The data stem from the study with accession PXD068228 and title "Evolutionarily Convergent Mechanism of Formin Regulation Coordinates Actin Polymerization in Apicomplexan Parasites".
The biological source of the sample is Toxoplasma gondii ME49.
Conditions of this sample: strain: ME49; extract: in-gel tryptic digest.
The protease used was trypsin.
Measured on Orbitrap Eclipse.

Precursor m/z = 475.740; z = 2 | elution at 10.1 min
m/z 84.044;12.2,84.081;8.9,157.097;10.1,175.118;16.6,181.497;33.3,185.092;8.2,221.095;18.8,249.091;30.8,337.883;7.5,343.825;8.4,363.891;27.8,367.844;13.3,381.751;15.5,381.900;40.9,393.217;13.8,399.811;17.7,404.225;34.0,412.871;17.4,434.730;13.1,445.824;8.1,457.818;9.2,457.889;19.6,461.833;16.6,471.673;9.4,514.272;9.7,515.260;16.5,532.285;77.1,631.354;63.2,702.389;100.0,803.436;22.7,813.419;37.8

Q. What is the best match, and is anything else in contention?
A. M[+15.9949]TAVQTQR
Conf.: very high

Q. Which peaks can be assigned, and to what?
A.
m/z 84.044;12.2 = Q-NH3 immonium,84.081;8.9 = ?,157.097;10.1 = ?,175.118;16.6 = y1+,181.497;33.3 = ?,185.092;8.2 = b2-CH4SO+,221.095;18.8 = a2+,249.091;30.8 = b2+,337.883;7.5 = ?,343.825;8.4 = ?,363.891;27.8 = ?,367.844;13.3 = ?,381.751;15.5 = ?,381.900;40.9 = ?,393.217;13.8 = y7-H2O++,399.811;17.7 = ?,404.225;34.0 = y3+,412.871;17.4 = ?,434.730;13.1 = ?,445.824;8.1 = ?,457.818;9.2 = ?,457.889;19.6 = ?,461.833;16.6 = ?,471.673;9.4 = ?,514.272;9.7 = y4-H2O+,515.260;16.5 = y4-NH3+,532.285;77.1 = y4+,631.354;63.2 = y5+,702.389;100.0 = y6+,803.436;22.7 = y7+,813.419;37.8 = ?

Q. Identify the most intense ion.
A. The signal at m/z 702.389 corresponds to y6+, namely the last 6 residues (AVQTQR), charge 1+.